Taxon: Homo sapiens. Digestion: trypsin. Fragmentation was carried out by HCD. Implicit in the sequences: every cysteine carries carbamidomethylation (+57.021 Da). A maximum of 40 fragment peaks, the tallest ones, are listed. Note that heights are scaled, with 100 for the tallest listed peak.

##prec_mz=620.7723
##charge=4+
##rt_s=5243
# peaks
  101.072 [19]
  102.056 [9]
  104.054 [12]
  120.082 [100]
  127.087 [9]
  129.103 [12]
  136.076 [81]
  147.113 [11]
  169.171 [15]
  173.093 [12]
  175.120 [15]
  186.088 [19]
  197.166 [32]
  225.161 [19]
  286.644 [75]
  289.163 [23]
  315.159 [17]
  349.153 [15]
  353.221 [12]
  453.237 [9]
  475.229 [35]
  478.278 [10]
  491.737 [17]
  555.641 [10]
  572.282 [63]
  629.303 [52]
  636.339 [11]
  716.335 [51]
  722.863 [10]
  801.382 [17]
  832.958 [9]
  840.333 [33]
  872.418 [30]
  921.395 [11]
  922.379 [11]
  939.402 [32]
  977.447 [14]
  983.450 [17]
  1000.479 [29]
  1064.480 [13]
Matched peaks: 175.120 y1; 289.163 y2; 475.229 y4; 572.282 y5; 286.644 y5^2; 629.303 y6; 716.335 y7; 977.447 y10; 1064.480 y11; 840.333 b8; 939.402 b9; 921.395 b9-H2O; 922.379 b9-NH3; 101.072 a1; 186.088 int(GQ); 349.153 int(YGQ); 102.056 imm. E; 104.054 imm. M; 120.082 imm. F; 136.076 imm. Y
ID: QDHPSSMGVYGQESGGFSGPGENR
Est. probability: 90%
Mods: none
Formula: C102H150N32O39S
Calculated mass: 2479.0459 Da
Error: +5.7 ppm
Share of listed intensity explained: 69%
Protein: RNA-binding protein EWS (EWSR1, Q01844)
Protein positions: 269-292
Observed mass: 2479.060 Da